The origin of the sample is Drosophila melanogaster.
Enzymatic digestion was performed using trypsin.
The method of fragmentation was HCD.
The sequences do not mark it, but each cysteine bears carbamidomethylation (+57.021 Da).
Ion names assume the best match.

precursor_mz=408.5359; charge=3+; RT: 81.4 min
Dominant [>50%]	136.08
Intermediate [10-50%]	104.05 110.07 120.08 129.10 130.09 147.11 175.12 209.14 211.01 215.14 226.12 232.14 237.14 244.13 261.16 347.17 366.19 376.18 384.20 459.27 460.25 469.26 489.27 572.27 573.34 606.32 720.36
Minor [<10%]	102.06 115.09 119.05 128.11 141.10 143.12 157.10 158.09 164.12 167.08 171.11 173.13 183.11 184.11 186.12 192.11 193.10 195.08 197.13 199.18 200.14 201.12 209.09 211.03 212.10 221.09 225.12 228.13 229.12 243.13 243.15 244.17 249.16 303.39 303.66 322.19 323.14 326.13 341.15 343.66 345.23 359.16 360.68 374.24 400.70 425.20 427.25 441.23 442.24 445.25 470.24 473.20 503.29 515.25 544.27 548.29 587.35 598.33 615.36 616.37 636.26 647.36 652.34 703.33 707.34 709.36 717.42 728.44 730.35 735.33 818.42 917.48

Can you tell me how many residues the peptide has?
10 amino acid residues.

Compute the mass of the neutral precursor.
Mass (neutral) 1222.586 Da, computed as (m/z − 1.00728) × 3.

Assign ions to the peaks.
M immonium 104.05; H immonium 110.07; F immonium 120.08; y(1)-H2O 129.10; y(1)-NH3 130.09; Y immonium 136.08; y(1) 147.11; int GY-CO 193.10; int ID-CO 201.12; a(2) 209.14; int GY 221.09; int ID 229.12; b(2) 237.14; y(2)-H2O 243.15; y(2)-NH3 244.13; y(2) 261.16; y(3)-NH3 359.16; b(3)-H2O 366.19; y(3) 376.18; b(3) 384.20; y(4) 489.27; b(4) 515.25; a(5) 544.27; b(5) 572.27; y(5) 652.34; a(6) 707.34; y(6) 709.36; b(6) 735.33

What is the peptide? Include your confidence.
HVFMGYIDNK (99%)
Further peaks fit a co-eluting peptide: KKENFNGVVGVNLGR (4+), giving y(1) 175.12; y(2) 232.14; y(3) 345.23; y(4) 459.27; y(6) 615.36; b(5) 647.36; b(7) 818.42; b(8) 917.48